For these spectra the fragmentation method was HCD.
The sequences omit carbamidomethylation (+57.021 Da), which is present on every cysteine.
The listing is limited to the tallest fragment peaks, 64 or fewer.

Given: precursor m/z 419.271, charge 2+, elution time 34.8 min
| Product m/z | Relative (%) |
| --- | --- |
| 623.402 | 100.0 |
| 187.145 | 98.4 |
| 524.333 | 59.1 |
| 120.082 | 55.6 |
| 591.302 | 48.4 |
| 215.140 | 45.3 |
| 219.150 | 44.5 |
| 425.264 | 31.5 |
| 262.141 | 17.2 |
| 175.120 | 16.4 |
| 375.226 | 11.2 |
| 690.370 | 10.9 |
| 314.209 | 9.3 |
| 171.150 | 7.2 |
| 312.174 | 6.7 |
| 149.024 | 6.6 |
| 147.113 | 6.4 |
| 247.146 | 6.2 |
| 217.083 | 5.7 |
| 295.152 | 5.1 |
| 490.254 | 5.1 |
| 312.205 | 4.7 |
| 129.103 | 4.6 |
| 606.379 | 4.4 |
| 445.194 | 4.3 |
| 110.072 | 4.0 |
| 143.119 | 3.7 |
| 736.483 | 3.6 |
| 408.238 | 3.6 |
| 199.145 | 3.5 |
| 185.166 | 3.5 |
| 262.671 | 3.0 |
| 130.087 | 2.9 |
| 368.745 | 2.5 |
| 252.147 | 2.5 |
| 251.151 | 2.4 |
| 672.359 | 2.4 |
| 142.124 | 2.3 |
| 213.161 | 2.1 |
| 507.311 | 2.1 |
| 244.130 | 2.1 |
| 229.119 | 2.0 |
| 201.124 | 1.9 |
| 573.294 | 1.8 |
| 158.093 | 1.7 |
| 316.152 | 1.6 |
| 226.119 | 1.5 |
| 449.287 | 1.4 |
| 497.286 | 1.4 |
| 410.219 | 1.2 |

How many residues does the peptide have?
Peptide length = 7 residues.

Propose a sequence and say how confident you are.
TLVVLHR
Certainty: 0.99

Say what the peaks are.
y1 = 175.12 | y3 = 425.26 | y4 = 524.33 | y4++ = 262.67 | y5 = 623.40 | y5++ = 312.21 | y6 = 736.48 | y6++ = 368.75 | b2 = 215.14 | b3 = 314.21 | y1-NH3 = 158.09 | y2-NH3 = 295.15 | y3-NH3 = 408.24 | y4-NH3 = 507.31 | y5-NH3 = 606.38 | a2 = 187.15 | int. VV-CO = 171.15 | int. LV-CO = 185.17 | int. VV = 199.15 | int. LV = 213.16 | int. LH = 251.15 | int. VVLH = 449.29 | imm(H) = 110.07